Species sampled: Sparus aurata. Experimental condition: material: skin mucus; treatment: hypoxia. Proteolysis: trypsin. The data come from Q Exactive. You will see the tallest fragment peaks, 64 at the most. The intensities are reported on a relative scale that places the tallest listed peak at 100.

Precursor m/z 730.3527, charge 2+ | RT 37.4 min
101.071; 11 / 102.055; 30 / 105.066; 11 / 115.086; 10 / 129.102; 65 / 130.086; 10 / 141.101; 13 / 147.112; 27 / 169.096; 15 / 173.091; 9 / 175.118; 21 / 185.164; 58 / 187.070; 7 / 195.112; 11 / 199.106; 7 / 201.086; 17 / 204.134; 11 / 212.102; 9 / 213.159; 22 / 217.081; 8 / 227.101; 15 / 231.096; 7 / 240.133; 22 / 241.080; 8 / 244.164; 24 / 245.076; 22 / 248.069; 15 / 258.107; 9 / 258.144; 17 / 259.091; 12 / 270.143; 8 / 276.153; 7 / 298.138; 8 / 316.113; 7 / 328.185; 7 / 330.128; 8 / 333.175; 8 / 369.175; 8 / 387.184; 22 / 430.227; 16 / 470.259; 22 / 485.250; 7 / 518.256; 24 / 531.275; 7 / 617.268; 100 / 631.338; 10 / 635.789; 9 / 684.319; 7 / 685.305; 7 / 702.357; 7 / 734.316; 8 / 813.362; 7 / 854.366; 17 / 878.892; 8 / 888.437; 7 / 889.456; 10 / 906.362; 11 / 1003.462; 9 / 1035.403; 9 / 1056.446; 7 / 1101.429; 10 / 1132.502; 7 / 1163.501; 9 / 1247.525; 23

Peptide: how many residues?
13 amino acid residues.

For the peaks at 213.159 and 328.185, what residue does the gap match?
The match is aspartate (D): gap 115.026, residue mass 115.027.

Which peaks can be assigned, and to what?
mz,ion
147.112,y1
204.134,y2
333.175,y3
518.256,y5
631.338,y6
888.437,y8
1003.462,y9
1132.502,y10
1247.525,y11
213.159,b2
328.185,b3
129.102,y1-H2O
130.086,y1-NH3
185.164,a2
101.071,Q immonium
102.055,E immonium

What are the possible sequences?
- LVDEDEQLGQEGK | confident

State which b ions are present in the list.
b2 and b3.

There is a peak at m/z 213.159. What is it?
The identity of the m/z 213.159 peak is b2: the first 2 residues (LV), charge 1+.

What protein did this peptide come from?
Sp3a transcription factor (SP3, A0A671YHW2), residues 515 to 527.

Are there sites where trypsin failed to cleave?
No missed cleavages.